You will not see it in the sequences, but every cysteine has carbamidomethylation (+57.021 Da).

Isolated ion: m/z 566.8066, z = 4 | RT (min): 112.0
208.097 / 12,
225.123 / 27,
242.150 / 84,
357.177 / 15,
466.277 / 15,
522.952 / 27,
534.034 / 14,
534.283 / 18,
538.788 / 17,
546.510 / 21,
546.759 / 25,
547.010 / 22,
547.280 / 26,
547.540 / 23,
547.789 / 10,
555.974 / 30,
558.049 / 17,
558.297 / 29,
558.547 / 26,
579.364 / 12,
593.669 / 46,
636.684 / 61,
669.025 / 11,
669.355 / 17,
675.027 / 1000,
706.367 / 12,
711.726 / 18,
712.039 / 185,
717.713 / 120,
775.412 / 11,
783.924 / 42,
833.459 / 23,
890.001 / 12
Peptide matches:
1. LQDELVTLRLECTNLYRK	90%
Precursor error: -1.0 ppm | Share of listed intensity explained: 75% | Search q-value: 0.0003 | Order not shown by the fragments: T7-N14, Y16-K18
Matched peaks: {"b2-NH3+": 225.123, "b2+": 242.150, "b3+": 357.177, "y3+": 466.277, "y12+++": 522.952, "y13+++": 555.974, "y4+": 579.364, "y14+++": 593.669, "y15+++": 636.684, "y16+++": 675.027, "y17+++": 717.713, "y12-NH3++": 775.412, "y12++": 783.924, "y13++": 833.459, "y14++": 890.001}

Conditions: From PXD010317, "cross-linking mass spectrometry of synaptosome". Taxon: Mus musculus. Digest: trypsin. Spectra from LTQ Orbitrap Elite, fragmentation method CID.